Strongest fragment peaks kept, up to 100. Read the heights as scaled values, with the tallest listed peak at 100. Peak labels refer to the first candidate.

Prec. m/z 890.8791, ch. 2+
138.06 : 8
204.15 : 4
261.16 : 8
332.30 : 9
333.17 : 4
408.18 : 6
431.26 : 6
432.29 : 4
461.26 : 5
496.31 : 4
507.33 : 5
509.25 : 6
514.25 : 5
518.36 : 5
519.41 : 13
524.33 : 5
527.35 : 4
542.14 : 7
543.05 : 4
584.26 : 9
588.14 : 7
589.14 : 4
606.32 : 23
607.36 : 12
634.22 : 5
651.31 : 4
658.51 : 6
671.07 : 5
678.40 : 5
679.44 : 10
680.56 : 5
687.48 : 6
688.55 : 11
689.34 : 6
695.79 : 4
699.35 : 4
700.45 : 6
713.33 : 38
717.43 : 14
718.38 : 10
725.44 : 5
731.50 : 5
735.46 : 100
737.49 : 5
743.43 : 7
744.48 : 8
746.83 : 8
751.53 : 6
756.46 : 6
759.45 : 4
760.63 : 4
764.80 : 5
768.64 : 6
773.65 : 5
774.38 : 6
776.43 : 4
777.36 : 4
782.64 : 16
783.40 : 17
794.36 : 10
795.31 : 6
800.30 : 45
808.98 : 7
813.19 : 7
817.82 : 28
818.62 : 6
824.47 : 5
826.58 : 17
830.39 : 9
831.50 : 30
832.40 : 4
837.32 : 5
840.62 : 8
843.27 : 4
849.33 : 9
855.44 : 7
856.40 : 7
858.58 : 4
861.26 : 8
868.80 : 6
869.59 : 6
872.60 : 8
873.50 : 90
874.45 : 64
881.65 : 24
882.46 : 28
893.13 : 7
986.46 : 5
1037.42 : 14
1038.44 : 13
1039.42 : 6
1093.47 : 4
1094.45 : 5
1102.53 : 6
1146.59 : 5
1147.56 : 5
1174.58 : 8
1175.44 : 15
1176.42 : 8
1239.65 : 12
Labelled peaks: y2 (261.16), y3 (408.18), y4 (509.25), a5 (514.25), b5-H2O (524.33), b5 (542.14), y5 (606.32), y5 isotope (607.36), a6 (651.31), b6 (679.44), b6 isotope (680.56), y6-H2O (725.44), y6 (743.43), b7-H2O (776.43), b7 (794.36), b7 isotope (795.31), b14++ (817.82), y14-H2O++ (831.50), y7 (858.58), y9 (1102.53), b10 (1175.44), b10 isotope (1176.42), y10 (1239.65)
Best match: TDTSHHDQ(+0.98)DHPTFNK, more likely than not, 80%
Neutral mass: 1779.744 Da

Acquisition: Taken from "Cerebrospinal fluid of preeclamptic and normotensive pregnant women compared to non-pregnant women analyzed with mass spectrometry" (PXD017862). Material from Homo sapiens was analysed. The sample: material: cerebrospinal fluid; clinical group: non-pregnant. The protease used was trypsin. Fragmentation by HCD; spectra measured on Orbitrap Fusion Lumos. Fragment masses are of low resolution, good to about 0.5 m/z.